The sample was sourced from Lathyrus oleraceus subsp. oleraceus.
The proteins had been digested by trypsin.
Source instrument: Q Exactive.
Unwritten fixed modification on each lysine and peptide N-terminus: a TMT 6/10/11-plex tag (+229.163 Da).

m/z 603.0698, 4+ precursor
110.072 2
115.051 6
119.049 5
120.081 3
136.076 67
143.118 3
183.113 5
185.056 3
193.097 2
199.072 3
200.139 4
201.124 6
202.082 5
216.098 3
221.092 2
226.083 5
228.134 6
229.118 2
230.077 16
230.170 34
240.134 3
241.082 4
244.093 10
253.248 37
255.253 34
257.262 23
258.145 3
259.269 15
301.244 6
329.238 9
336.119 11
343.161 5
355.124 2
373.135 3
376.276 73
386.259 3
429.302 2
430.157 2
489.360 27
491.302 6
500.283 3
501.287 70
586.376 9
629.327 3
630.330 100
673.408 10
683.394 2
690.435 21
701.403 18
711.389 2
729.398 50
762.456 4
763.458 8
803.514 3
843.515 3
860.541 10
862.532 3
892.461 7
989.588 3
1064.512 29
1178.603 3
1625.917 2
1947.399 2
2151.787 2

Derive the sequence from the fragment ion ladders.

The precursor, m/z 603.0698 with charge state 4+, has neutral mass 2408.250 Da.

From the C-terminus, the y series, with water plus one proton (19.018) as its origin:
y1 376.276: +357.258 = K(+229.16)
y2 489.360: +113.084 = L/I
y4 690.435: +201.075 = a mass that would fit N + S
y5 803.514: +113.079 = L/I
y6 860.541: +57.027 = G
y7 989.588: +129.047 = E
Delta (MH+ - last y): 1419.67 = an unassigned stretch

We read the b series from the N-terminus, starting from a proton (1.007):
b1 329.238: +328.231 = V with the terminal +229.16
b2 386.259: +57.021 = G
b3 501.287: +115.028 = D
b4 630.330: +129.043 = E
b5 729.398: +99.068 = V
b6 892.461: +163.063 = Y
b8 1064.512: +172.051 = a mass that would fit D + G

The complement of y 989.588 lies 356.16 from b 1064.512: an unassigned stretch

What the steps support is VGDEVY<172.051><356.16>EGL<201.075>LK; they leave the rest open. Any L could be I.

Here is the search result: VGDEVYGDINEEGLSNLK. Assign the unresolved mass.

172.051 Da is GD, whose residues add up to 172.048.
356.16 Da is INE, whose residues add up to 356.170.
201.075 Da is SN, whose residues add up to 201.075.
Total: 2408.248 Da calculated, 2408.250 Da from the precursor.

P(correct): 0.99
Peak labels:
immonium Y: 136.08
int LS-18: 183.11
int YG-28: 193.10
int IN-28: 200.14
int LS: 201.12
int SN: 202.08
int NE-28: 216.10
int YG: 221.09
int NE-18: 226.08
int IN: 228.13
int EV: 229.12
tag ion: 230.17
int GLS-18: 240.13
int NE: 244.09
int GLS: 258.15
a1: 301.24
b1: 329.24
int YGD: 336.12
int DIN: 343.16
int NEE-18: 355.12
int NEE: 373.14
y1: 376.28
b2: 386.26
int NEEG: 430.16
y2: 489.36
b3: 501.29
y3-17: 586.38
b4: 630.33
y4-17: 673.41
y4: 690.44
a5: 701.40
b5-18: 711.39
b5: 729.40
y5: 803.51
y6-17: 843.52
y6: 860.54
b6: 892.46
y7: 989.59
b8: 1064.51